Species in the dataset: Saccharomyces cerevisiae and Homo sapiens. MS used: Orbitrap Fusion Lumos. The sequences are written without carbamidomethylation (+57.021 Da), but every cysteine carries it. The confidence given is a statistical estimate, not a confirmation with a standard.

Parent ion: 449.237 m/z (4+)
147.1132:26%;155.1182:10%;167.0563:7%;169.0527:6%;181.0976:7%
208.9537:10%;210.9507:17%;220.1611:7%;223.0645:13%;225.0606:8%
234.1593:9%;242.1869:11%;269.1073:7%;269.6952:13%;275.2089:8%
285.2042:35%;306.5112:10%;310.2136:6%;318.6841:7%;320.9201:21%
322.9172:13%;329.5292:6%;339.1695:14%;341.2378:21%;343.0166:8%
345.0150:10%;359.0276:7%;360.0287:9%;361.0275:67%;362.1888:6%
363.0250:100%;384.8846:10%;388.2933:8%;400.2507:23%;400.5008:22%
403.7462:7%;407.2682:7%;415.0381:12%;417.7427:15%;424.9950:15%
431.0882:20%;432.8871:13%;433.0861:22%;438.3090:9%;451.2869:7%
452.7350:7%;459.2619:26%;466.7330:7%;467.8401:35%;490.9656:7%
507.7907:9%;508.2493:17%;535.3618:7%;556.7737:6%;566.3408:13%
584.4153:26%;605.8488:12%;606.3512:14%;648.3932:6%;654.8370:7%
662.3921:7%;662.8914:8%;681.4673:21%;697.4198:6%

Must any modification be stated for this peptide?
Yes, record phosphorylation on S3 and phosphorylation on T8.

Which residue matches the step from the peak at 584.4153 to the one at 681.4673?
They sit 97.0520 apart, and that matches proline (P) (residue mass 97.0528).

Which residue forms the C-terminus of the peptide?
Lysine, written K.

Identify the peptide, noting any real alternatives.
RKS[+79.9663]LVMHT[+79.9663]PPVLKK (99%)

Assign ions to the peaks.
147.1132 [y1], 234.1593 [b4-H3PO4 2+], 275.2089 [y2], 285.2042 [b2], 310.2136 [int PVL], 341.2378 [y6 2+], 388.2933 [y3], 407.2682 [int PPVL], 417.7427 [b7-H3PO4 2+], 438.3090 [int PVLK], 451.2869 [y8-H3PO4 2+], 466.7330 [b7 2+], 508.2493 [b8-H3PO4 2+], 535.3618 [int PPVLK], 556.7737 [b9-H3PO4 2+], 566.3408 [y10-H3PO4 2+], 584.4153 [y5], 654.8370 [b11-H3PO4 2+], 681.4673 [y6], 697.4198 [b6-H3PO4]

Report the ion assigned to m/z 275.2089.
The peak at m/z 275.2089 is y2: the last 2 residues (KK), charge 1+.